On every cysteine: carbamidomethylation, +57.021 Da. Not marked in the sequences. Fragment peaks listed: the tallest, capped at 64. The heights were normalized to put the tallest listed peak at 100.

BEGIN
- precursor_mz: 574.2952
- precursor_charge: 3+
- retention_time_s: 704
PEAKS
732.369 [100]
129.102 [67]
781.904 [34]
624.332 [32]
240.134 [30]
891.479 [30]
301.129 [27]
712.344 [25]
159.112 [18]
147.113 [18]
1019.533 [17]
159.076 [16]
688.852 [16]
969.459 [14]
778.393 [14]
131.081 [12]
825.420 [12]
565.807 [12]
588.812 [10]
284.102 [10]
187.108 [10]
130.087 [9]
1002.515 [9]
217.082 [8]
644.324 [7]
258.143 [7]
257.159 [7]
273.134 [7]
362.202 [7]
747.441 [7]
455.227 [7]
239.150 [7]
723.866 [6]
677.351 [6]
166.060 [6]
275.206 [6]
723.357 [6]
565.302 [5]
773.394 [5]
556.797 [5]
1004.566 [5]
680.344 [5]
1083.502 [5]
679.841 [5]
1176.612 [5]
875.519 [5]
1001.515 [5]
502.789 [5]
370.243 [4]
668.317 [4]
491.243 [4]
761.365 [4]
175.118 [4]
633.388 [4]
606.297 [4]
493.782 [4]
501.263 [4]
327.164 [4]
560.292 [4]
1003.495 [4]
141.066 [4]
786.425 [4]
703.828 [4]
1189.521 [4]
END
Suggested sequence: ASVSEAGDEKNSGTLKK [secure, 99%]
Precursor mass error: -0.1 ppm
Matched intensity: 63%
Cleavages seen: 12 of 16
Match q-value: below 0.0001
Residues the ladder does not order: G7-D8, S12-L15
Peak annotations:
- y1, 147.113
- y2, 275.206
- y6, 633.388
- y7, 747.441
- y8, 875.519
- y9, 1004.566
- y9++, 502.789
- y11, 1176.612
- y11++, 588.812
- y12++, 624.332
- y13++, 688.852
- y14++, 732.369
- y15++, 781.904
- y16++, 825.420
- b2, 159.076
- b3, 258.143
- y1-H2O, 129.102
- y1-NH3, 130.087
- y9-H2O++, 493.782
- y13-H2O++, 679.841
- y13-NH3++, 680.344
- y14-H2O++, 723.357
- y14-NH3++, 723.866
- y15-NH3++, 773.394
- b2-H2O, 141.066
- b3-H2O, 240.134
- b4-H2O, 327.164
- a2, 131.081
- internal-SV-CO, 159.112
- internal-SV, 187.108
- internal-SE, 217.082

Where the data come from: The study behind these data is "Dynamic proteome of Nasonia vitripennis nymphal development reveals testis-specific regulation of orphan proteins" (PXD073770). The sample was prepared from Nasonia vitripennis. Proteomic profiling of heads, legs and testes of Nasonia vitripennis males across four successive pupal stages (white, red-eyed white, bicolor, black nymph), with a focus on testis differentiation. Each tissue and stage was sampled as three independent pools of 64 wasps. Proteolytic enzyme: trypsin. MS instrument: Q Exactive HF.